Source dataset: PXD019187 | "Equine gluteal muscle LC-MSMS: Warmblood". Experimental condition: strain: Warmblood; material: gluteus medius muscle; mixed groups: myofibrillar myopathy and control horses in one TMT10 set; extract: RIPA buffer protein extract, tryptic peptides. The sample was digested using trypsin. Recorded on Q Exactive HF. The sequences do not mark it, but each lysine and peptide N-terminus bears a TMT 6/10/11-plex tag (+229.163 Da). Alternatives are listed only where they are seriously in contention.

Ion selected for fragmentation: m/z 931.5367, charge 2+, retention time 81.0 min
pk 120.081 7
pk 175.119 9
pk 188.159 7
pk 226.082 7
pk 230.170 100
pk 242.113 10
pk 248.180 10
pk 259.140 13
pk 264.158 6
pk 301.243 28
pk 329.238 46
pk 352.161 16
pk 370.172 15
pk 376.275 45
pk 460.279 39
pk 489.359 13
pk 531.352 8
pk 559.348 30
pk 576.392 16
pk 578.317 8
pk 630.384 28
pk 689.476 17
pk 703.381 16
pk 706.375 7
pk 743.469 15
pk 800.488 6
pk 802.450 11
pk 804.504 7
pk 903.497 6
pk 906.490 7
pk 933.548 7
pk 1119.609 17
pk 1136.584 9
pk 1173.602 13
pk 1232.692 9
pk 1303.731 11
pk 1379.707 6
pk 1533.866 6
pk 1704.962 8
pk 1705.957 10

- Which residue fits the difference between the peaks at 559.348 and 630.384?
  The peaks are 71.036 apart, matching alanine (A) with residue mass 71.037.

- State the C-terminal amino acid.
  Residue: lysine (K).

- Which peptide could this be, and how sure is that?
  #1 VMVALGEEDLSIK (confidence 0.99)

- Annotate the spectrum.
  376.275 y1, 489.359 y2, 576.392 y3, 689.476 y4, 804.504 y5, 933.548 y6, 1119.609 y8, 1232.692 y9, 1303.731 y10, 329.238 b1, 460.279 b2, 559.348 b3, 630.384 b4, 743.469 b5, 800.488 b6, 1173.602 b9, 301.243 a1, 531.352 a3, 230.170 cleaved tag

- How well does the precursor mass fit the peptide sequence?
  Theory gives m/z 931.5391; the error is then -2.6 ppm.

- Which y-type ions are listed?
  y1, y2, y3, y4, y5, y6, y8, y9 and y10.

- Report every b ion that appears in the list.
  b1, b2, b3, b4, b5, b6 and b9.